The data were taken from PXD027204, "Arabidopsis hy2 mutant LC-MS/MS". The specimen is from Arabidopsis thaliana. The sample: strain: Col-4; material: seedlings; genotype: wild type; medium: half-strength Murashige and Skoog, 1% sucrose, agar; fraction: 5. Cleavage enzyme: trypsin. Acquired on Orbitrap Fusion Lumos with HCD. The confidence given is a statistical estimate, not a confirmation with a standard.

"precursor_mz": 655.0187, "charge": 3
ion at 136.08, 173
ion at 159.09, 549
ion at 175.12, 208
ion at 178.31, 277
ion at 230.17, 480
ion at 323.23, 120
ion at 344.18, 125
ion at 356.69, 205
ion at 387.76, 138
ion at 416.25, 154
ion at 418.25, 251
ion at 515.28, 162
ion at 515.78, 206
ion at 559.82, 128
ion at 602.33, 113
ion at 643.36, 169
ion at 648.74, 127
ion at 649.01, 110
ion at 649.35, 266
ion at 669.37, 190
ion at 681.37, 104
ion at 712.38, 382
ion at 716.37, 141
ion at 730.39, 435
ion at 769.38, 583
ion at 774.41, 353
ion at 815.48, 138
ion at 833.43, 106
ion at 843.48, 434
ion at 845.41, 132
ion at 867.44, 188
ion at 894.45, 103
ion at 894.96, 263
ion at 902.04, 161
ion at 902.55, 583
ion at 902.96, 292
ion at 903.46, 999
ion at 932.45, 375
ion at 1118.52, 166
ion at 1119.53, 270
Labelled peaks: {"159.09": "immonium W", "175.12": "y1", "230.17": "whole tag", "323.23": "y3^2+", "387.76": "y4^2+", "416.25": "b1", "559.82": "y7^2+", "602.33": "b2", "649.01": "parent-H2O^3+", "649.35": "parent-NH3^3+", "681.37": "y9^2+", "716.37": "b3", "774.41": "y10^2+", "845.41": "b4"}
Proposed sequence: [+229.1629]-WWNEQSEEIK[+229.1629]R [0.99]
Molecular formula: C83[13C]8H137N21[15N]2O25 | Calculated monoisotopic mass: 1962.0365 Da | Explained intensity: 29% | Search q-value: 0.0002 | Order taken from the database: Q5-E7, I9-K10